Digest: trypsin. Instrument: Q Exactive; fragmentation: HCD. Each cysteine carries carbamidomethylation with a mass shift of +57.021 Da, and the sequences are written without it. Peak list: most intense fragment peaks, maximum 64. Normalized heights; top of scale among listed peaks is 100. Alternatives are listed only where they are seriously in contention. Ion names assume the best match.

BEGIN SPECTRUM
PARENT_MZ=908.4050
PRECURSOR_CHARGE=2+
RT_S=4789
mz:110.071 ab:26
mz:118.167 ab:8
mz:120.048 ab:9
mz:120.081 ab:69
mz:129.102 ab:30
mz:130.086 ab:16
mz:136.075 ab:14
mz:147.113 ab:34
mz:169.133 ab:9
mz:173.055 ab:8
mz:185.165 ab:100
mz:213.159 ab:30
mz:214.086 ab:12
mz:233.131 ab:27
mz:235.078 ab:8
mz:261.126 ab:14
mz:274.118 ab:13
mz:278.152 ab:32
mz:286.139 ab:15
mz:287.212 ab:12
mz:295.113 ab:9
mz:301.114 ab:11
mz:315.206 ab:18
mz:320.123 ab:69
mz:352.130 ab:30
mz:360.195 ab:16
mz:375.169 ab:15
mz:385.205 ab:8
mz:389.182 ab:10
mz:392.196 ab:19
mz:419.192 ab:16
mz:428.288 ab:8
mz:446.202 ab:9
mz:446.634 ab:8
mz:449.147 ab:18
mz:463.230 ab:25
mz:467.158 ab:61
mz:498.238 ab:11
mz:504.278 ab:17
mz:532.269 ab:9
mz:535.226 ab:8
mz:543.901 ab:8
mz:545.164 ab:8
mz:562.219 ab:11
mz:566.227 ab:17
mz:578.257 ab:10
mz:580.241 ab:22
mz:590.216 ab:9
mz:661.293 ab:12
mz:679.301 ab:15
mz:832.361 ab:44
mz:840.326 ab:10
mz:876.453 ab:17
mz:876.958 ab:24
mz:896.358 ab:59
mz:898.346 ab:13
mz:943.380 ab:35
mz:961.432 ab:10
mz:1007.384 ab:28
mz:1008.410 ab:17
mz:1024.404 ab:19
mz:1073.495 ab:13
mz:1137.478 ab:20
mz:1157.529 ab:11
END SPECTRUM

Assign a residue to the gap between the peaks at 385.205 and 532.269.
They sit 147.064 apart, and that matches phenylalanine (F) (residue mass 147.068).

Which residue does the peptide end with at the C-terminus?
Residue: lysine (K).

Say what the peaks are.
147.11	y1
278.15	y2
392.20	y3
463.23	y4
578.26	y5
896.36	y9
1024.40	y10
213.16	b2
385.21	b4
532.27	b5
679.30	b6
129.10	y1-H2O
130.09	y1-NH3
261.13	y2-NH3
375.17	y3-NH3
446.20	y4-NH3
832.36	y9-CH4SO
1007.38	y10-NH3
661.29	b6-H2O
1073.50	b11-H2O
185.17	a2
504.28	a5
173.06	int DG
286.14	int IDG
301.11	int DAN
320.12	int DGF
352.13	int GFM(+15.99)
389.18	int M(+15.99)IQ
467.16	int DGFM(+15.99)
120.08	imm F

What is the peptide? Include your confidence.
VIDGFM(+15.99)IQGGGM(+15.99)DANMK (0.99)

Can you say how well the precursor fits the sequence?
Compared with the calculated m/z (908.4073), the error amounts to -2.6 ppm.

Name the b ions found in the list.
b2, b4, b5 and b6.

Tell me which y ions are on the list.
y1, y2, y3, y4, y5, y9 and y10.